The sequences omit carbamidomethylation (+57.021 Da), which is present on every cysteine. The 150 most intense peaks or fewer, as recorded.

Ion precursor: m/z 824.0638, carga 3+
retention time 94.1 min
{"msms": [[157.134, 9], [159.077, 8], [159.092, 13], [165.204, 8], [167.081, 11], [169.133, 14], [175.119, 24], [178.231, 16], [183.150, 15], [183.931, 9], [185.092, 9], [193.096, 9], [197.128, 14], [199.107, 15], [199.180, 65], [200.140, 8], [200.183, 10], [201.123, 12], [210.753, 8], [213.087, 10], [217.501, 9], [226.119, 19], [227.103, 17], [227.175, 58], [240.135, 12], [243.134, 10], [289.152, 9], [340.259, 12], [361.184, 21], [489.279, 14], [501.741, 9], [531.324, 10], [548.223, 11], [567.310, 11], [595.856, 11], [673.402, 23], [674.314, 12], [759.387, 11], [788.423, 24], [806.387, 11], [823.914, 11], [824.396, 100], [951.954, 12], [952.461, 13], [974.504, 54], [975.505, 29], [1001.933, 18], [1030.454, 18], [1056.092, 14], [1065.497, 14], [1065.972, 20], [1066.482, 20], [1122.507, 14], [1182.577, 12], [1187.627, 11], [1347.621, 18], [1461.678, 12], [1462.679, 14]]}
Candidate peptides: {"LLLAGYDDFN[Deamidated]CNVWDALKADR": 0.80, "LLLAGYDDFNCN[Deamidated]VWDALKADR": 0.10}
The doubt is over which residue is modified.
What each peak is (top candidate):
199.180 → a2+
227.175 → b2+
974.504 → y8+
975.505 → y8+ isotope
788.423 → y7+
175.119 → y1+
673.402 → y6+
361.184 → y3+
1065.972 → y18++
1066.482 → y18++ isotope
1030.454 → y17++
1001.933 → y16++
1122.507 → y19++
1462.679 → y12+
489.279 → y4+
159.092 → immonium W
340.259 → b3+
1187.627 → y10+
200.183 → a2+ isotope
200.140 → internal KA

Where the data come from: Sample species: Mus musculus. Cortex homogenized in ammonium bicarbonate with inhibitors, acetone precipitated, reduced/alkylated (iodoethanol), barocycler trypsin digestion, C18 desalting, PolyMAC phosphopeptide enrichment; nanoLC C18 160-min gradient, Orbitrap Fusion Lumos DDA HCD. Sample conditions: strain: C57; material: sensorimotor cortex homogenate; treatment: monomeric alpha-synuclein (control); time: 3 months post-injection; extract: phosphopeptide enrichment (PolyMAC). The sample was digested using trypsin. Peptides were fragmented with HCD and the spectra were recorded on Orbitrap Fusion Lumos.